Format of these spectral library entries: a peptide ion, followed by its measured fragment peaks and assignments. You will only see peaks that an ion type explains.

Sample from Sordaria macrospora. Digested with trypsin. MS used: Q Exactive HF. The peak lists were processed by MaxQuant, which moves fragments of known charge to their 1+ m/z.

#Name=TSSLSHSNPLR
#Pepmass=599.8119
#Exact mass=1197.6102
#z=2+
m/z	Int.	ion
86.096	21	imm(L/I)
110.072	100	imm(H)
161.092	22	a2
171.076	22	b2-H2O
175.119	70	y1
189.088	17	b2
225.099	18	internal-SH
258.108	60	b3-H2O
385.254	23	y3
586.331	64	y5
723.386	68	y6
810.416	96	y7
END
ID confidence: 0.99

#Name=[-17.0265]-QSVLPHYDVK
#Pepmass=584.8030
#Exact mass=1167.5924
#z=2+
m/z	Int.	ion
84.045	4	a1
84.081	20	imm(K-NH3)
86.097	100	imm(L/I)
110.072	8	imm(H)
129.103	32	y1-H2O
130.087	15	y1-NH3
136.076	35	imm(Y)
147.113	30	y1
207.126	3	internal-PH-CO
211.145	5	internal-LP
235.119	13	internal-PH
246.182	33	y2
280.129	2	b3-H2O
298.140	2	b3
416.156	3	internal-HYD
513.209	15	internal-PHYD
524.269	4	y4
612.277	6	internal-PHYDV
758.384	25	y6
923.424	9	b8
END
ID confidence: 0.99

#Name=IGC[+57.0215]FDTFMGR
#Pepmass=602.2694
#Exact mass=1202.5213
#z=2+
m/z	Int.	ion
86.097	100	imm(L/I)
120.082	16	imm(F)
133.044	35	imm(C(cam))
143.119	2	a2
171.113	4	b2
175.119	4	y1
218.061	3	internal-GC[+57.0215]
232.143	4	y2
331.143	8	b3
510.253	2	y4
611.298	14	y5
726.326	14	y6
873.393	4	y7
1090.439	4	y9
END
ID confidence: 0.99